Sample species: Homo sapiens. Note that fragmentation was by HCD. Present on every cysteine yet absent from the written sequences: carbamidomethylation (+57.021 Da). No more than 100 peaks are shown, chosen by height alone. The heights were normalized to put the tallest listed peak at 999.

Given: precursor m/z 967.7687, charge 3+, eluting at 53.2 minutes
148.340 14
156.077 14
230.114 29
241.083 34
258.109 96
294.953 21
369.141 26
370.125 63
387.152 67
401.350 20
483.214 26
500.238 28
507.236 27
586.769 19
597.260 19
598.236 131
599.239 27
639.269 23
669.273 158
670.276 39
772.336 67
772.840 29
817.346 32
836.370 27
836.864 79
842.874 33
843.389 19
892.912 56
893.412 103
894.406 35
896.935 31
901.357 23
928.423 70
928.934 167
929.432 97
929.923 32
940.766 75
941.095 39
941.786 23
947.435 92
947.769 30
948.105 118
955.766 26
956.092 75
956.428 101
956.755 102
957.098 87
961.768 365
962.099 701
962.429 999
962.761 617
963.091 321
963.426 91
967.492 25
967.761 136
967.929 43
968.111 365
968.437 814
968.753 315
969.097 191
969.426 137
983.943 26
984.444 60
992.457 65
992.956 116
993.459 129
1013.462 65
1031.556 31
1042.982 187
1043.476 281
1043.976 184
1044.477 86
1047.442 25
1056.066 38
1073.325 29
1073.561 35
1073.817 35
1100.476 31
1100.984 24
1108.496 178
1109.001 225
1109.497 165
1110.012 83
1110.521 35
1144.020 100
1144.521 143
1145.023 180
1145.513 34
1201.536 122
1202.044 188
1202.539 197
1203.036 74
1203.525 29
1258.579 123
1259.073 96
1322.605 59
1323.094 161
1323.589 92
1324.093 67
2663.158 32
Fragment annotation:
| m/z | ion |
|---|---|
| 156.077 | y1 |
| 639.269 | y5 |
| 1013.462 | y9 |
| 507.236 | y9^2 |
| 772.336 | y14^2 |
| 836.370 | y15^2 |
| 892.912 | y16^2 |
| 928.423 | y17^2 |
| 992.457 | y18^2 |
| 1042.982 | y19^2 |
| 1108.496 | y20^2 |
| 1144.020 | y21^2 |
| 1201.536 | y22^2 |
| 1322.605 | y24^2 |
| 258.109 | b2 |
| 387.152 | b3 |
| 500.238 | b4 |
| 817.346 | b7 |
| 983.943 | y18-NH3^2 |
| 241.083 | b2-NH3 |
| 369.141 | b3-H2O |
| 370.125 | b3-NH3 |
| 483.214 | b4-NH3 |
| 597.260 | b5-H2O |
| 598.236 | b5-NH3 |
| 669.273 | b6-NH3 |
| 901.357 | b8-NH3 |
| 230.114 | a2 |
| 961.768 | parent-H2O^3 |
| 599.239 | b5-NH3 iso1 |
| 670.276 | b6-NH3 iso1 |
| 772.840 | y14^2 iso1 |
| 893.412 | y16^2 iso1 |
| 962.099 | parent-H2O^3 iso1 |
| 962.429 | parent-H2O^3 iso2 |
| 962.761 | parent-H2O^3 iso3 |
| 992.956 | y18^2 iso1 |
| 993.459 | y18^2 iso2 |
| 1043.476 | y19^2 iso1 |
| 1043.976 | y19^2 iso2 |
| 1044.477 | y19^2 iso3 |
| 1109.001 | y20^2 iso1 |
| 1109.497 | y20^2 iso2 |
| 1144.521 | y21^2 iso1 |
| 1145.023 | y21^2 iso2 |
| 1202.044 | y22^2 iso1 |
| 1202.539 | y22^2 iso2 |
| 1203.036 | y22^2 iso3 |
Peptide call: QEELDAMTQALQEQDSAFGAVHAQM[Oxidation]H
Certainty: 99%